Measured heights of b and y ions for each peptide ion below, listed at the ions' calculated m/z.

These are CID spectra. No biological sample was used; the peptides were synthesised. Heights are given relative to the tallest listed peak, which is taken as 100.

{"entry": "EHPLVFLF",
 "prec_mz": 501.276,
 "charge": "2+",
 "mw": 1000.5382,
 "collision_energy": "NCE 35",
 "mz": [166.086,267.109,279.170,418.737,426.239,477.246,525.307,576.314,723.382,735.444,836.466],
 "height": [37,2,16,59,30,4,4,35,33,3,100],
 "ann": ["y1","b2","y2","b7^2","y3","b4","y4","b5","b6","y6","b7"]}

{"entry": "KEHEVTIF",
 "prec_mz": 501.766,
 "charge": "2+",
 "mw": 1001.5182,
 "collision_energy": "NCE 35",
 "mz": [166.086,258.145,279.170,362.685,380.218,395.204,419.227,479.286,524.246,623.315,724.362,745.388,837.446],
 "height": [10,2,8,9,3,4,100,5,3,16,19,2,26],
 "ann": ["y1","b2","y2","b6^2","y3","b3","b7^2","y4","b4","b5","b6","y6","b7"]}

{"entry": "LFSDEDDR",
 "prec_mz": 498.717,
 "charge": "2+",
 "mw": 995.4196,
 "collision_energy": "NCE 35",
 "mz": [175.119,261.160,290.146,325.125,348.192,368.641,405.173,442.175,463.219,534.215,592.261,649.242,707.288,736.274,822.315,883.343],
 "height": [3,24,7,1,4,1,4,5,4,4,1,7,4,100,2,5],
 "ann": ["y1","b2","y2","y5^2","b3","y6^2","y3","y7^2","b4","y4","b5","y5","b6","y6","b7","y7"]}

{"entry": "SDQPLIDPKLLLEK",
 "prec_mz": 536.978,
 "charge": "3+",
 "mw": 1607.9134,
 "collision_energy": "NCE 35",
 "mz": [203.066,331.125,420.781,478.295,502.324,591.379,615.408,639.905,654.346,703.935,761.448,769.373,840.555],
 "height": [8,7,71,24,2,4,1,100,5,41,4,8,2],
 "ann": ["b2","b3","y7^2","y8^2","y4","y10^2","y5","y11^2","b6","y12^2","y13^2","b7","y7"]}

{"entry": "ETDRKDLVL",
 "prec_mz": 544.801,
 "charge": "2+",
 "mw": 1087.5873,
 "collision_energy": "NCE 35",
 "mz": [231.170,294.192,315.664,346.124,372.242,373.177,429.756,479.254,480.280,502.226,587.376,630.321,743.477,745.348,858.504,957.500],
 "height": [16,2,5,2,16,5,14,100,23,5,3,9,14,19,25,5],
 "ann": ["y2","y5^2","b5^2","b3","y6^2","b6^2","y7^2","b8^2","y8^2","b4","y5","b5","y6","b6","y7","b8"]}

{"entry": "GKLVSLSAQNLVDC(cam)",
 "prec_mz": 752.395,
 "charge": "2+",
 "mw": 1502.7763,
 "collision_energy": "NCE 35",
 "mz": [294.075,299.208,393.144,398.276,485.308,499.785,506.228,556.327,598.392,605.861,620.271,663.375,685.424,756.461,819.367,884.520,906.399,998.563,1019.483,1106.515,1111.647,1205.583,1210.715,1318.667,1325.742],
 "height": [37,2,12,22,6,3,6,4,39,8,12,31,18,1,13,23,37,11,9,41,34,4,100,4,22],
 "ann": ["y2","b3","y3","b4","b5","b10^2","y4","b11^2","b6","b12^2","y5","b13^2","b7","b8","y7","b9","y8","b10","y9","y10","b11","y11","b12","y12","b13"]}

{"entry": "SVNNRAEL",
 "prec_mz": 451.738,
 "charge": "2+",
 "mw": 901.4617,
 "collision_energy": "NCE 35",
 "mz": [132.102,187.108,261.145,301.151,321.670,332.182,358.688,386.191,408.222,415.194,488.283,571.295,602.326,642.332,716.369,771.374],
 "height": [5,31,5,2,2,4,12,60,3,2,3,10,9,23,100,43],
 "ann": ["y1","b2","y2","b3","b6^2","y3","y6^2","b7^2","y7^2","b4","y4","b5","y5","b6","y6","b7"]}

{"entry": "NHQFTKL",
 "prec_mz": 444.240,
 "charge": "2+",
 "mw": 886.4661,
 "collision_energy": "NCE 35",
 "mz": [132.102,252.109,260.197,361.245,378.693,380.168,387.219,508.313,527.236,628.284,636.372,756.379],
 "height": [3,61,19,16,29,19,100,23,16,71,45,19],
 "ann": ["y1","b2","y2","y3","b6^2","b3","y6^2","y4","b4","b5","y5","b6"]}

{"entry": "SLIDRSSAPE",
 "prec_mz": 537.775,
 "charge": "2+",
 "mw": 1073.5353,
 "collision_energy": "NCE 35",
 "mz": [201.123,245.113,314.207,316.150,403.182,429.234,437.717,464.248,490.214,494.259,585.336,646.315,672.367,759.400,761.342,830.437,874.427],
 "height": [4,70,3,7,1,1,17,11,2,3,3,3,2,8,9,100,14],
 "ann": ["b2","y2","b3","y3","y4","b4","y8^2","b9^2","y5","y9^2","b5","y6","b6","b7","y7","b8","y8"]}

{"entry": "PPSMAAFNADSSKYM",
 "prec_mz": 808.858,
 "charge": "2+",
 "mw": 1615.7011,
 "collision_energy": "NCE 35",
 "mz": [282.145,313.122,413.185,441.217,458.197,484.222,528.249,531.732,555.260,567.250,615.281,652.801,668.289,702.328,711.805,730.308,734.332,760.331,801.345,816.371,887.408,915.388,1002.435,1062.456,1089.467,1133.493,1176.499,1204.530,1304.594,1335.571,1422.603,1519.656],
 "height": [2,9,5,7,2,9,4,3,12,2,20,7,2,15,6,7,100,14,2,6,8,9,51,8,11,8,25,5,35,2,3,2],
 "ann": ["b3","y2","b4","y3","y8^2","b5","y4","y9^2","b6","y10^2","y5","b13^2","y12^2","b7","y13^2","y6","b14^2","y14^2","y7","b8","b9","y8","b10","y9","b11","y10","b12","y11","b13","y12","y13","y14"]}

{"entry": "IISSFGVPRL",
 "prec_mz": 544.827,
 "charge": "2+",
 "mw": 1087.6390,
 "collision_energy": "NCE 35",
 "mz": [227.175,271.176,288.203,314.207,344.711,385.256,388.227,401.239,431.743,479.279,484.324,488.285,541.346,605.329,688.414,704.398,775.446,801.451,862.478,957.552,975.562],
 "height": [21,2,2,7,3,64,1,4,10,62,12,20,4,5,18,24,12,2,100,8,3],
 "ann": ["b2","y5^2","y2","b3","y6^2","y3","y7^2","b4","y8^2","b9^2","y4","y9^2","y5","b6","y6","b7","y7","b8","y8","b9","y9"]}

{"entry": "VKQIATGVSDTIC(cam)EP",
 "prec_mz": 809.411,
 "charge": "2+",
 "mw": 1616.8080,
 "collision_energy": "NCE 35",
 "mz": [356.229,405.144,469.313,518.228,540.350,607.343,619.276,641.398,687.358,698.420,734.303,751.880,759.877,797.488,821.335,884.520,920.403,977.424,999.547,1078.472,1100.595,1149.509,1213.679,1262.593,1390.652],
 "height": [4,25,23,2,31,2,8,27,2,6,8,8,8,71,15,15,4,29,23,56,12,38,100,6,10],
 "ann": ["b3","y3","b4","y4","b5","b12^2","y5","b6","b13^2","b7","y6","b14^2","y14^2","b8","y7","b9","y8","y9","b10","y10","b11","y11","b12","y12","y13"]}

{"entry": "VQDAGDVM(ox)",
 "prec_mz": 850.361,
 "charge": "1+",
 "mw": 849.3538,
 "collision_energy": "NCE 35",
 "mz": [265.122,343.161,414.198,437.170,471.220,508.207,586.247,623.234,685.315,751.293],
 "height": [3,9,4,14,3,16,33,28,100,5],
 "ann": ["y2","b3","b4","y4","b5","y5","b6","y6","b7","y7"]}

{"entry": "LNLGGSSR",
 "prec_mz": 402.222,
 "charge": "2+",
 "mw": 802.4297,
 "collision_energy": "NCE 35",
 "mz": [175.119,228.134,262.151,288.659,341.218,345.680,349.183,406.204,463.226,576.310,690.353],
 "height": [2,69,3,6,43,3,6,15,93,100,7],
 "ann": ["y1","b2","y2","y6^2","b3","y7^2","y3","y4","y5","y6","y7"]}